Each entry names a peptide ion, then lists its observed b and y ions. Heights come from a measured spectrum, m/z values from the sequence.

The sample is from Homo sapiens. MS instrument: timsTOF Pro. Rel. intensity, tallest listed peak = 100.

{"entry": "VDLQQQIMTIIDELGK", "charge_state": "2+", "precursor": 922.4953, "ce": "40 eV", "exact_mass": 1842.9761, "mzs": [204.134, 317.218, 446.261, 456.245, 561.288, 584.304, 674.372, 712.362, 787.456, 825.446, 888.504, 956.487, 1019.544, 1057.535, 1132.628, 1260.687, 1283.703, 1388.745], "intensities": [71, 49, 24, 41, 37, 52, 55, 52, 48, 100, 36, 47, 41, 38, 42, 61, 6, 34], "ann": ["y2+", "y3+", "y4+", "b4+", "y5+", "b5+", "y6+", "b6+", "y7+", "b7+", "y8+", "b8+", "y9+", "b9+", "y10+", "y11+", "b11+", "y12+"]}

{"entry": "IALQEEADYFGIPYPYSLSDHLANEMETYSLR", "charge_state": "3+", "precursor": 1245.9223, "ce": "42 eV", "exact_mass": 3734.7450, "mzs": [426.271, 555.314, 684.356, 755.393, 870.420, 1033.484, 1063.497, 1180.552, 1193.555, 1250.097, 1350.658, 1352.142], "intensities": [69, 93, 30, 87, 37, 50, 66, 18, 83, 100, 65, 61], "ann": ["b4+", "b5+", "b6+", "b7+", "b8+", "b9+", "y18++", "b10+", "y20++", "y21++", "b12+", "y23++"]}

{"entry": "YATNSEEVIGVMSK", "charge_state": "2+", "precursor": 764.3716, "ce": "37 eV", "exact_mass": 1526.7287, "mzs": [235.108, 336.155, 365.185, 464.254, 521.275, 537.230, 634.359, 666.273, 795.316, 862.470, 1007.468, 1078.545, 1192.588, 1364.673], "intensities": [56, 75, 100, 62, 68, 59, 63, 55, 44, 23, 41, 25, 42, 23], "ann": ["b2+", "b3+", "y3+", "y4+", "y5+", "b5+", "y6+", "b6+", "b7+", "y8+", "b9+", "y10+", "y11+", "y13+"]}

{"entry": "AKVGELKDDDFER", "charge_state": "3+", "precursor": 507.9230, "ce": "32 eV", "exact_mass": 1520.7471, "mzs": [451.230, 462.707, 519.249, 566.257, 583.770, 598.356, 612.281, 661.815, 681.284, 796.311, 924.406, 1037.490, 1166.532, 1223.554], "intensities": [62, 100, 94, 67, 77, 51, 84, 70, 75, 85, 67, 71, 29, 32], "ann": ["y3+", "y7++", "y8++", "y4+", "y9++", "b6+", "y10++", "y11++", "y5+", "y6+", "y7+", "y8+", "y9+", "y10+"]}